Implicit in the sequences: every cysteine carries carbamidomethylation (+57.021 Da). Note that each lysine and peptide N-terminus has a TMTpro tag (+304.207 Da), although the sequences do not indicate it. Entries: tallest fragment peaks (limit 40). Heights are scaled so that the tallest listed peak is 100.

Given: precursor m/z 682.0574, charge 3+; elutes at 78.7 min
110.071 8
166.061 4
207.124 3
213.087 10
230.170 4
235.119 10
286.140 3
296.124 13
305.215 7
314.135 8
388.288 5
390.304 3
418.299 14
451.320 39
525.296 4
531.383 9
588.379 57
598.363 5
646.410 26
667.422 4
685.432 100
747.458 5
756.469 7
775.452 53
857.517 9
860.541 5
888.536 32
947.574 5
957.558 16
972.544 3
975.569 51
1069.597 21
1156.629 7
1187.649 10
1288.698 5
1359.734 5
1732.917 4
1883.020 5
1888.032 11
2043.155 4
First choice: LLDELSPDTAPHK
Reliability: 99%
Other candidates: -
Molecular formula: C79[13C]14H152N18[15N]4O28
Mass error: +0.3 ppm
Precursor neutral mass: 2043.150 Da
Order not fixed by the main ion series: none
Assignments:
685.43,y3
588.38,y2
775.45,b4
975.57,b6
451.32,y1
888.54,b5
646.41,b3
1069.60,y7
957.56,b6-H2O
418.30,b1
296.12,int PDT-H2O
235.12,int PH
213.09,int PD
1187.65,b8
857.52,y5
531.38,b2
110.07,imm. H
314.14,int PDT
305.22,intact tag
756.47,y4
1156.63,y8
747.46,a4
947.57,a6
1288.70,b9
860.54,a5
1359.73,b10
667.42,y3-H2O
207.12,int PH-CO
390.30,a1
972.54,y6

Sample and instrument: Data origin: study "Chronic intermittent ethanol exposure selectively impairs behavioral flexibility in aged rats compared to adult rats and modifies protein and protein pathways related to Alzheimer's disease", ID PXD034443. Sample organism: Rattus norvegicus. Digested with trypsin. The instrument in this experiment was Q Exactive HF.